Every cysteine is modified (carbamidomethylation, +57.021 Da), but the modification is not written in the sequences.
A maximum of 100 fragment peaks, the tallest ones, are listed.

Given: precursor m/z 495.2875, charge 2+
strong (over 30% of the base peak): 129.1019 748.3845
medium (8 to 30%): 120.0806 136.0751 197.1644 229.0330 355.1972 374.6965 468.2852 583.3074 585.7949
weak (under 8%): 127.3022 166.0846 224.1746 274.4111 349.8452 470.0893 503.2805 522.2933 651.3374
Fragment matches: 120.08 [immonium F], 166.08 [y1], 224.17 [b2-H2O], 355.20 [PEK internal], 374.70 [y6++], 468.29 [b4], 522.29 [y4], 583.31 [PEKLD internal], 651.34 [y5], 748.38 [y6]
Call: KLPEKLDF, almost certain, 99%
Mods: none | Formula: C47H76N10O13 | Calculated mass: 988.5593 Da | Precursor error: +1.1 ppm | Share of listed intensity explained: 43% | Bonds covered: 4 of 7 | Measured neutral mass: 988.560 Da | Order not shown by the fragments: K1-L2, K5-D7

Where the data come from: The sample was taken from Homo sapiens. Conditions of this sample: material: frontal cortex; clinical group: Alzheimer's disease. For digestion, Lys-N was used. Spectra were recorded on Orbitrap Eclipse using HCD fragmentation.